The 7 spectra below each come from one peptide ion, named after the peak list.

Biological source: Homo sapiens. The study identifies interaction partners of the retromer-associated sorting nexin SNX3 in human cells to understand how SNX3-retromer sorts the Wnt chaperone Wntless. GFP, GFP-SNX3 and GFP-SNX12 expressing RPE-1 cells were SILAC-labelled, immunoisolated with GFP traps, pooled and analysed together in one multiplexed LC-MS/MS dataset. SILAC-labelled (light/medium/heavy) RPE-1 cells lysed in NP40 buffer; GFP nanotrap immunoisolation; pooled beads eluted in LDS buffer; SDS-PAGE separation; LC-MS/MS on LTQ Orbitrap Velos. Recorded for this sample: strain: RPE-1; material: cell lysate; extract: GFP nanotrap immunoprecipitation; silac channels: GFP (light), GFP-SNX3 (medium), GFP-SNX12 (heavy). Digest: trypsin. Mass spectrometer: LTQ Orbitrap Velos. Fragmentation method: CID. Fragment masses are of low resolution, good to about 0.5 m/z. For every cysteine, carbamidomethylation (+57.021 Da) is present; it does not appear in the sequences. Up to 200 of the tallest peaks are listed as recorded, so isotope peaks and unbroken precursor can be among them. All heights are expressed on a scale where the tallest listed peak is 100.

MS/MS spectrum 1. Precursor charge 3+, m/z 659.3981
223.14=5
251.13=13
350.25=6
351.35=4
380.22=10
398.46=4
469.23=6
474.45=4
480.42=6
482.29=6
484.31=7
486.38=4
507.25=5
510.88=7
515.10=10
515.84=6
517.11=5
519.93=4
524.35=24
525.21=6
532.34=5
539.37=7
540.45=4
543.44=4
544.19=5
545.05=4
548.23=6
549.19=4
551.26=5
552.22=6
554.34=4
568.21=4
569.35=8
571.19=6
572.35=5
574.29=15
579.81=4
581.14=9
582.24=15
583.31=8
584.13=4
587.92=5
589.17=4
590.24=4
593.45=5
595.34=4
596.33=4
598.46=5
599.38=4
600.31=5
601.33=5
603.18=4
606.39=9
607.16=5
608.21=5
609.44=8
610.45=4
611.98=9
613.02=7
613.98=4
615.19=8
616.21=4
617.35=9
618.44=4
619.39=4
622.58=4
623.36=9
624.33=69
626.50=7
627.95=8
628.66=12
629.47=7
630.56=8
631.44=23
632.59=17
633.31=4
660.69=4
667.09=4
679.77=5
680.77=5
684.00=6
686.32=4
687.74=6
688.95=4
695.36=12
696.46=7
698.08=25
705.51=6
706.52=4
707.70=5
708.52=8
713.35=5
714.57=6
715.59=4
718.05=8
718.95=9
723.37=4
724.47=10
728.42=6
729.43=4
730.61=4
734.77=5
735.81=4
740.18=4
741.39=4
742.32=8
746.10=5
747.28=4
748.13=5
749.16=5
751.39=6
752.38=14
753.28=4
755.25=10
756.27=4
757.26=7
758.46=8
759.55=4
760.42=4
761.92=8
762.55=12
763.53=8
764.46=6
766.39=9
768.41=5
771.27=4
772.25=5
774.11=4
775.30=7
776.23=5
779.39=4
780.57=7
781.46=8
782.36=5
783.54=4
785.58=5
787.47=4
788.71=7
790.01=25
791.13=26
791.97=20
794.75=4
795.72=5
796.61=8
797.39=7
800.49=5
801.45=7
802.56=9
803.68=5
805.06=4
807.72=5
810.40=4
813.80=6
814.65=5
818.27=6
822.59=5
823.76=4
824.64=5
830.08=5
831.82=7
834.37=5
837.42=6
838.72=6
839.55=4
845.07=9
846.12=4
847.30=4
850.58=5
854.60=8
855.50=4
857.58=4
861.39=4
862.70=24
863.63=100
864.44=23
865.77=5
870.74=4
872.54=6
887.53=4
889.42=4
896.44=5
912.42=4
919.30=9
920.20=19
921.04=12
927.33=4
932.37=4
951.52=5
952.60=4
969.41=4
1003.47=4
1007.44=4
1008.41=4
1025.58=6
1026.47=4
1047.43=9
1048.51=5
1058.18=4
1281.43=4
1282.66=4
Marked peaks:
863.63	y17++
790.01	y16++
698.08	y14++
631.44	y6-H2O
920.20	y18++
582.24	b5
752.38	b7
251.13	b2
695.36	b6
762.55	y7
380.22	b3-H2O
469.23	b4
350.25	y3
1025.58	b10
896.44	b9
753.28	b7 M+1
1026.47	b10 M+1
Peptide candidates: {"HLFAILGGSEGK[Label:2H(4)]LTVVAQK[Label:2H(4)]": 0.99}

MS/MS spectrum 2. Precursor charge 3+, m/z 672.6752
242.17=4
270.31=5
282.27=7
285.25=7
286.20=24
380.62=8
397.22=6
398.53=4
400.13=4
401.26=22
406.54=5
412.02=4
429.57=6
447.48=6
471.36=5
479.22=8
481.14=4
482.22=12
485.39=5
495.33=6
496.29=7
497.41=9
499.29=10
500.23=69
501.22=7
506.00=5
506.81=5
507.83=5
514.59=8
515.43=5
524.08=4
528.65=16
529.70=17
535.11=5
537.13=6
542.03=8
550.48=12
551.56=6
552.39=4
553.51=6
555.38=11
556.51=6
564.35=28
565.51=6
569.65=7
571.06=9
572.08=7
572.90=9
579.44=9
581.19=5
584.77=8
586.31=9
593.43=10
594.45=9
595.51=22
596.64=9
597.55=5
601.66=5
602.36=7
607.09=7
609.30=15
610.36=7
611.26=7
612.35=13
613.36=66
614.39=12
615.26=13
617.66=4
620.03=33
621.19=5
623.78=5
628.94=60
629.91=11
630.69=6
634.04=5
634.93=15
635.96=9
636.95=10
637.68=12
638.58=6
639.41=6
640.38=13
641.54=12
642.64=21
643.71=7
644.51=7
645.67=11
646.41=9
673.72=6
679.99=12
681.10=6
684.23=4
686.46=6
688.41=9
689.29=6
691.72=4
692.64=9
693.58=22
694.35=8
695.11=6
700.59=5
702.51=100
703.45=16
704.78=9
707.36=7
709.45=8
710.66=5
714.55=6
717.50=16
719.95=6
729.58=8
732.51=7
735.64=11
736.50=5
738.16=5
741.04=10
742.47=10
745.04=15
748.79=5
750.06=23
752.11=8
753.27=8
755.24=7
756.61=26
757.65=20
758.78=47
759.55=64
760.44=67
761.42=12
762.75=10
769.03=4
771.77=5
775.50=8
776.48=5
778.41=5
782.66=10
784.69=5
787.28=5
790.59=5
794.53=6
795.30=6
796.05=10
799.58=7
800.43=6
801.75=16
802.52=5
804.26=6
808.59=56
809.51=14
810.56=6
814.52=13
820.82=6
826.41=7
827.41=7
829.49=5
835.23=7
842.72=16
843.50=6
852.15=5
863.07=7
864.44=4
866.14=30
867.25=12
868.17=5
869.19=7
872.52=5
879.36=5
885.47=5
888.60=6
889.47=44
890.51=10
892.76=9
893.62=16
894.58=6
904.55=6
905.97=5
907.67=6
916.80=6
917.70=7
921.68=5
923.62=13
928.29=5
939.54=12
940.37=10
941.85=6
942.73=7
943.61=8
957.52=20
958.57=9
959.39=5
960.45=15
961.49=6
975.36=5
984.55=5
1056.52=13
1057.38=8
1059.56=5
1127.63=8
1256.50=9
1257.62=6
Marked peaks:
702.51	b13++
500.23	y4
760.44	y6
613.36	y5
628.94	b12++
808.59	b15++
758.78	b14++
889.47	y7
620.03	b12-H2O++
866.14	b16++
564.35	b11++
286.20	y2
401.26	y3
957.52	b9
960.45	y8
1056.52	b10
923.62	y16++
614.39	y5 M+1
761.42	y6 M+1
742.47	y6-H2O
890.51	y7 M+1
958.57	b9 M+1
1057.38	b10 M+1
1127.63	b11
501.22	y4 M+1
961.49	y8 M+1
1059.56	y9
829.49	b8
Peptide candidates: {"GLSEGHTFQVAEFIVDTR[Label:13C(6)15N(4)]": 0.99}

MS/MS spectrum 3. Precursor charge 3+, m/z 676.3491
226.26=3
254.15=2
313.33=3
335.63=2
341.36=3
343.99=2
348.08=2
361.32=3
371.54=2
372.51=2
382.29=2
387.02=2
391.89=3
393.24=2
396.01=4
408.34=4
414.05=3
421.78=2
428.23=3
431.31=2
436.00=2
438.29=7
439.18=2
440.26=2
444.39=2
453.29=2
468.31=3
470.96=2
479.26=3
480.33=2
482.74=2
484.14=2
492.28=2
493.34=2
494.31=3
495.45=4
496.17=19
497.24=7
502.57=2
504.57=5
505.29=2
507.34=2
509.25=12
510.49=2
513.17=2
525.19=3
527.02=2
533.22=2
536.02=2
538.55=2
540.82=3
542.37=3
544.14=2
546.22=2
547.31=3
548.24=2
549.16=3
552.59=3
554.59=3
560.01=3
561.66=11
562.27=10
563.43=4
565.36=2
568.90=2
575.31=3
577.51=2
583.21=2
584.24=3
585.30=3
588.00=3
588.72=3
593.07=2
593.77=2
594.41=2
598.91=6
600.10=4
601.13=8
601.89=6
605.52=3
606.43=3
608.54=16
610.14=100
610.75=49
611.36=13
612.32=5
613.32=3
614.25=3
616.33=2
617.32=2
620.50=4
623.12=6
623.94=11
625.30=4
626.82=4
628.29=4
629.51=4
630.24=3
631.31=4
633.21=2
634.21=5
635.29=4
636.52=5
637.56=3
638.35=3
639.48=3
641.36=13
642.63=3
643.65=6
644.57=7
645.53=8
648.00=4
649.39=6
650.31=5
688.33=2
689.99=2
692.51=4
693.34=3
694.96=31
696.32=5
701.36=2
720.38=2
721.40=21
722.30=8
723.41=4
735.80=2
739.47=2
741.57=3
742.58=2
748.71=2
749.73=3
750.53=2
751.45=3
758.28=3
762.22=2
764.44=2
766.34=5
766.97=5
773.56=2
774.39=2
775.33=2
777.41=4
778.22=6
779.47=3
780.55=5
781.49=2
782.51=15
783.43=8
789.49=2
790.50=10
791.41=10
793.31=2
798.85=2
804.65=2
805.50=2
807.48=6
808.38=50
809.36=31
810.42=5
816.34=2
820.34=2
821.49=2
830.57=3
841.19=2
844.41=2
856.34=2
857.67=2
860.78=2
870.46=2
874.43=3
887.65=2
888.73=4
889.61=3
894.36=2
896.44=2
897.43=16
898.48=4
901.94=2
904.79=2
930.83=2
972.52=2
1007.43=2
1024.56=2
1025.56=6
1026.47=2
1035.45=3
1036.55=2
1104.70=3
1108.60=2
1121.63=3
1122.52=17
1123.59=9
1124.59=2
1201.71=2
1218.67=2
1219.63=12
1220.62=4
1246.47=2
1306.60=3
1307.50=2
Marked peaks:
610.14	y11++
808.38	b7
809.36	b7 M+1
721.40	b6
496.17	b4
1122.52	y10
608.54	y5
897.43	y8
782.51	y7
1219.63	y11
509.25	y4
561.66	y10++
1123.59	y10 M+1
722.30	b6 M+1
783.43	y7 M+1
497.24	b4 M+1
1025.56	y9
1220.62	y11 M+1
408.34	y3
898.48	y8 M+1
1306.60	y12
1307.50	y12 M+1
1026.47	y9 M+1
Peptide candidates: {"SR[Label:13C(6)15N(4)]QNPQSPPQDSSVTSK[Label:13C(6)15N(2)]R[Label:13C(6)15N(4)]": 0.99}

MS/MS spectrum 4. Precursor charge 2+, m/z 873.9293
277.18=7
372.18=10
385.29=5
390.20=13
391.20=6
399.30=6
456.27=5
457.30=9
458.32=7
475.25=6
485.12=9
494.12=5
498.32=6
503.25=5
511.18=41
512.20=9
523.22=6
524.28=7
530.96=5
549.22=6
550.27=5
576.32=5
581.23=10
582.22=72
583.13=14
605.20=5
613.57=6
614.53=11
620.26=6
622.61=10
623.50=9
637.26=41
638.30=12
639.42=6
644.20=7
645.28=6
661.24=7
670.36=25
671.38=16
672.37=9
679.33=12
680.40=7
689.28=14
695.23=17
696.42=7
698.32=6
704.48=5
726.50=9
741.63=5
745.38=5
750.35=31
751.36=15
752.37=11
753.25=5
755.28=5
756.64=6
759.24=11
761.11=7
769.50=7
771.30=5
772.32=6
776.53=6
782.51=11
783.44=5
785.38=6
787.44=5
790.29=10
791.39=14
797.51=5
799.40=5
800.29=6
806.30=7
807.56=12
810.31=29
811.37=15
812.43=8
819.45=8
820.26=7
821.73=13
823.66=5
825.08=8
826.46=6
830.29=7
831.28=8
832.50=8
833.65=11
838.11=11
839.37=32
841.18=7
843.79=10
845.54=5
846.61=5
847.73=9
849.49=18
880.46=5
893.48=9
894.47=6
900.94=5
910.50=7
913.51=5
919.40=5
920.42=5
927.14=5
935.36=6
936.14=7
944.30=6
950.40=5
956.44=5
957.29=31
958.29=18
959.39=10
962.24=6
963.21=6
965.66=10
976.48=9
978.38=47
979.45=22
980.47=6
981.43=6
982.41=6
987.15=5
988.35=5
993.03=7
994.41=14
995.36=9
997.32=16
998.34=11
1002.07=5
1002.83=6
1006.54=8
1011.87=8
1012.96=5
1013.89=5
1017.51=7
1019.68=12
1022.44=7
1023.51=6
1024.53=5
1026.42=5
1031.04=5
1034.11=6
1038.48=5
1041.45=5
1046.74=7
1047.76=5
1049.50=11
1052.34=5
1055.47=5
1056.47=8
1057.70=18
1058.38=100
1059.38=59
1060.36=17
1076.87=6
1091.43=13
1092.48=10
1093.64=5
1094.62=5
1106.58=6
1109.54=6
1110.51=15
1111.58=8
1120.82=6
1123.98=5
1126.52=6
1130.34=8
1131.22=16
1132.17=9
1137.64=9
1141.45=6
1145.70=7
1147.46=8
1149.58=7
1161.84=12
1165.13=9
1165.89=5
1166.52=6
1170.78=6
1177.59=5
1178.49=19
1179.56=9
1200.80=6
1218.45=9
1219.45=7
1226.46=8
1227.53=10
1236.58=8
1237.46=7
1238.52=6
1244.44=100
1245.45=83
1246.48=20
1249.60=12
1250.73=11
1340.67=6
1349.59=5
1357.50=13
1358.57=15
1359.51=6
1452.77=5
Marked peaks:
1058.38	y9
1244.44	y10
1245.45	y10 M+1
582.22	y5
1059.38	y9 M+1
511.18	y4
957.29	y8
810.31	y7
958.29	y8 M+1
695.23	y6
811.37	y7 M+1
689.28	b5
583.13	y5 M+1
1357.50	y11
390.20	b3
679.33	y11++
372.18	b3-H2O
790.29	b6
1218.45	b10-H2O
512.20	y4 M+1
485.12	b4-H2O
1236.58	b10
1226.46	y10-H2O
1147.46	b9-H2O
661.24	a5
1219.45	b10-H2O M+1
696.42	y6 M+1
1237.46	b10 M+1
772.32	b6-H2O
475.25	a4
919.40	b7-H2O
503.25	b4
494.12	y4-NH3
1052.34	b8
Peptide candidates: {"EFLIWTM[Oxidation]DIASNER[Label:13C(6)]": 0.99}

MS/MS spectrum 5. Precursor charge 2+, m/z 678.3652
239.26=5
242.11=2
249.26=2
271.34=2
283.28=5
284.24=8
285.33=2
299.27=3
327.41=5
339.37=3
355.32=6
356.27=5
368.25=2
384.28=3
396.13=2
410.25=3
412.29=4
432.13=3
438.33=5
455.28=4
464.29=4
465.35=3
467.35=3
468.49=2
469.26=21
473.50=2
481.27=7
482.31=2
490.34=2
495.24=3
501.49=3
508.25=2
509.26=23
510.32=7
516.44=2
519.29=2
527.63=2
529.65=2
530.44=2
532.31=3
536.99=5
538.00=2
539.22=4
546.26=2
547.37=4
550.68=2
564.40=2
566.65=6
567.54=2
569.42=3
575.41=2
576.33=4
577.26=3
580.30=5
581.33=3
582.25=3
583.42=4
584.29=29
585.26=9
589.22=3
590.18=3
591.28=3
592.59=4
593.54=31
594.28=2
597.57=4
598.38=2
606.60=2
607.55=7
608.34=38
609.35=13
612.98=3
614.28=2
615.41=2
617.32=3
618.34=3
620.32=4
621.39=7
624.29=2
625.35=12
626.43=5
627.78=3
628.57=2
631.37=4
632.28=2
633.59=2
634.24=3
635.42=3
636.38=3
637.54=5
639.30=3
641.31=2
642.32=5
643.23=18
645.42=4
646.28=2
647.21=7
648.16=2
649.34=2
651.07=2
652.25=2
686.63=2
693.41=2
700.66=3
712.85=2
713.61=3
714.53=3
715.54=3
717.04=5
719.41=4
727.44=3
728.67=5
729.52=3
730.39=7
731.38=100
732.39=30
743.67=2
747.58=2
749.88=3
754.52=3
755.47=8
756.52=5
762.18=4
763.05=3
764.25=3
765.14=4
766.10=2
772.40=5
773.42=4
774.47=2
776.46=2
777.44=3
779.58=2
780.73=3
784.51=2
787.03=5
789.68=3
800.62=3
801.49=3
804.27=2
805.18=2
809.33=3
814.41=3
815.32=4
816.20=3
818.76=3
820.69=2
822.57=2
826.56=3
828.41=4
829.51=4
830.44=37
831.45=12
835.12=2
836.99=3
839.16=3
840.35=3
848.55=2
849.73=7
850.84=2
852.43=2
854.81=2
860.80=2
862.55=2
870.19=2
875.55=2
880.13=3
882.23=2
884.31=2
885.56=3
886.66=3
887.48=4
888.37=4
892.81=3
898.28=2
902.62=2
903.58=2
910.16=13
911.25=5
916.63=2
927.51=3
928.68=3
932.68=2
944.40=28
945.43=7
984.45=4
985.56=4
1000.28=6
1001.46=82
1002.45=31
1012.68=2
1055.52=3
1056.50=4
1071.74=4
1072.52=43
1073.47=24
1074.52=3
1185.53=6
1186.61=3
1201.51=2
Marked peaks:
731.38	y6
1001.46	y9
1072.52	y10
608.34	b7-NH3
830.44	y7
1002.45	y9 M+1
593.54	y11++
732.39	y6 M+1
584.29	y5
944.40	y8
509.26	b6-NH3
469.26	y4
609.35	b7-NH3 M+1
625.35	b7
831.45	y7 M+1
585.26	y5 M+1
284.24	b3
945.43	y8 M+1
510.32	b6-NH3 M+1
355.32	b4
772.40	b8
626.43	b7 M+1
887.48	b9
1056.50	b10-NH3
412.29	b5
384.28	a5
508.25	b6-H2O
Peptide candidates: {"GLLAGNVFDWGAK[Label:13C(6)15N(2)]": 0.99}

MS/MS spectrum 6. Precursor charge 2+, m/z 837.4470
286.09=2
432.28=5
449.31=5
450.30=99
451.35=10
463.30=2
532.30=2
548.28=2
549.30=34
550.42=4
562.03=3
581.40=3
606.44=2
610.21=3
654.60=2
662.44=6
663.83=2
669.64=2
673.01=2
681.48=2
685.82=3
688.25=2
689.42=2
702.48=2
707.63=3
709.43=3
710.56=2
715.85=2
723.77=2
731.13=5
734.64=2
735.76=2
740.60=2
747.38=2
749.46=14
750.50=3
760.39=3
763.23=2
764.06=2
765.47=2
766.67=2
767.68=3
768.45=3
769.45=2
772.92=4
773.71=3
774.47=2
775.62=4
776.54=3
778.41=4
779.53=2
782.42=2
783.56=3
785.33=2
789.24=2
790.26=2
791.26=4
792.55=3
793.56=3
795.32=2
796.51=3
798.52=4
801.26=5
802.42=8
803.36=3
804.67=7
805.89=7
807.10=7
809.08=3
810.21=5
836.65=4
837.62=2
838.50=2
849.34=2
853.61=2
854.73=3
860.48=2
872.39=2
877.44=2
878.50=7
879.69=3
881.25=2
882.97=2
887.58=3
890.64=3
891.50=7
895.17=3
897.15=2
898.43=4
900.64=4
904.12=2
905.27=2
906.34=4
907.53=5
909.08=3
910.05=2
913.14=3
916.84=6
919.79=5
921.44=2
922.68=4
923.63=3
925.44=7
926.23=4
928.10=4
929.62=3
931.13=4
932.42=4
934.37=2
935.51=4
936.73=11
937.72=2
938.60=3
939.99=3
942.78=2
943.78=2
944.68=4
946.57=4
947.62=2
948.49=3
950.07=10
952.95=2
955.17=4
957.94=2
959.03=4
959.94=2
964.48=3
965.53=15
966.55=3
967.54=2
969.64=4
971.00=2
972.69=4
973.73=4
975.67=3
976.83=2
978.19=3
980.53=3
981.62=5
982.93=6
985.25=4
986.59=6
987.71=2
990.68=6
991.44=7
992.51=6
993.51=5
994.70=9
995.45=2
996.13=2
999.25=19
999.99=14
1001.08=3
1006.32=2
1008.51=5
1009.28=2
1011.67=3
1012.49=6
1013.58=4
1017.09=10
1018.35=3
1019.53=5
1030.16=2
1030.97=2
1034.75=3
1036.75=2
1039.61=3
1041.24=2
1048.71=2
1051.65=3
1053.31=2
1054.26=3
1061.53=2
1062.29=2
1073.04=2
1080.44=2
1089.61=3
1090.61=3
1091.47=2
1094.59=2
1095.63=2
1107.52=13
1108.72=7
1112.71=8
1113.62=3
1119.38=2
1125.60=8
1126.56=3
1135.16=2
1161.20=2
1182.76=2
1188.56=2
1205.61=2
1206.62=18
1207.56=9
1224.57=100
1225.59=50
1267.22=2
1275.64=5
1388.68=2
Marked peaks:
1224.57	b11
450.30	y4
1225.59	b11 M+1
549.30	y5
1206.62	b11-H2O
965.53	y9
749.46	y7
1107.52	b10-H2O
451.35	y4 M+1
1207.56	b11-H2O M+1
1125.60	b10
878.50	y8
925.44	b8
1012.49	b9
662.44	y6
432.28	y4-H2O
1275.64	y11
1013.58	b9 M+1
550.42	y5 M+1
778.41	b7-H2O
750.50	y7 M+1
879.69	y8 M+1
1126.56	b10 M+1
709.43	b6
966.55	y9 M+1
860.48	y8-H2O
779.53	b7-H2O M+1
1094.59	y10-H2O
286.09	b3
Peptide candidates: {"DAVLYFSESLVPTAR[Label:13C(6)]": 0.99}

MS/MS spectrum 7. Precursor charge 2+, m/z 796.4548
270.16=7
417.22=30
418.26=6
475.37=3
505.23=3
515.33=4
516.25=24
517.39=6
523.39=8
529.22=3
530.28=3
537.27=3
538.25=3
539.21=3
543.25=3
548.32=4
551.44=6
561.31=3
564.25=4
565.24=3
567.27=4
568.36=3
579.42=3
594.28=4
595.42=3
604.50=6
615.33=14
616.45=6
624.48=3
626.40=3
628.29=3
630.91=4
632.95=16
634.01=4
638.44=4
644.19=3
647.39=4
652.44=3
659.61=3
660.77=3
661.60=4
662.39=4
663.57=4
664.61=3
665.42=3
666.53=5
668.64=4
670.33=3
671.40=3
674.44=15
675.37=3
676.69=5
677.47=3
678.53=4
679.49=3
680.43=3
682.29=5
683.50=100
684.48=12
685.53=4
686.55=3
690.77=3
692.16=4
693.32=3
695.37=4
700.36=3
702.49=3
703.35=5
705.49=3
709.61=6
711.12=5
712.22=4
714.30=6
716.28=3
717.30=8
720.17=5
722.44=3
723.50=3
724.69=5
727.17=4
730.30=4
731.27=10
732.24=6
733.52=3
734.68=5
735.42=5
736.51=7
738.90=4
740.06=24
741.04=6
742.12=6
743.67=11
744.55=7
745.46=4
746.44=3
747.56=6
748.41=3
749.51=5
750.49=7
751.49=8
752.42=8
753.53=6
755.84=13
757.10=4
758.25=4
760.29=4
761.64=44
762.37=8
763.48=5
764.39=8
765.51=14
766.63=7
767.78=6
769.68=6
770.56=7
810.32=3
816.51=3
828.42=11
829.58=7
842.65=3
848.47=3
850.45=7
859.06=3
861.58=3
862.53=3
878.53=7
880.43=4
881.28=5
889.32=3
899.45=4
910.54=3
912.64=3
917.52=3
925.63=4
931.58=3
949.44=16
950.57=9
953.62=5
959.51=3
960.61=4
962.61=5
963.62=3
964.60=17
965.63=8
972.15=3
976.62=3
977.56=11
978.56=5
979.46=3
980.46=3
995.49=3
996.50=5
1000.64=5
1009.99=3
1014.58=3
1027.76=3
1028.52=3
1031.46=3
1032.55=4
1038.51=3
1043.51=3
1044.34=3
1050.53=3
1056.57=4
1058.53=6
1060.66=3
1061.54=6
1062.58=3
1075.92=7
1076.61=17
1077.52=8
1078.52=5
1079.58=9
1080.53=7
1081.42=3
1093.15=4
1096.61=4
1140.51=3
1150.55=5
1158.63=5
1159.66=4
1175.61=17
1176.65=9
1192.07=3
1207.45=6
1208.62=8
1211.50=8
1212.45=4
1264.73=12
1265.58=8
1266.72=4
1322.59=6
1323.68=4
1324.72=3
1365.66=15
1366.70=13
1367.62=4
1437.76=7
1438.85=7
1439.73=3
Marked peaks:
683.50	y13++
417.22	y3
740.06	y14++
516.25	y4
1175.61	b12
964.60	y8
1076.61	b11
632.95	y12++
674.44	y13-H2O++
1365.66	y13
615.33	y5
1366.70	y13 M+1
1264.73	y12
977.56	b10
828.42	y7
1079.58	y9
1176.65	b12 M+1
965.63	y8 M+1
764.39	b8
1077.52	b11 M+1
1265.58	y12 M+1
1080.53	y9 M+1
878.53	b9
270.16	y2
829.58	y7 M+1
1438.85	b14 M+1
1437.76	b14
418.26	y3 M+1
616.45	y5 M+1
517.39	y4 M+1
1061.54	y9-H2O
978.56	b10 M+1
1158.63	b12-NH3
1159.66	b12-NH3 M+1
959.51	b10-H2O
628.29	b7
Peptide candidates: {"ILTGGADK[Label:13C(6)15N(2)]NVVVFDK[Label:13C(6)15N(2)]": 0.99}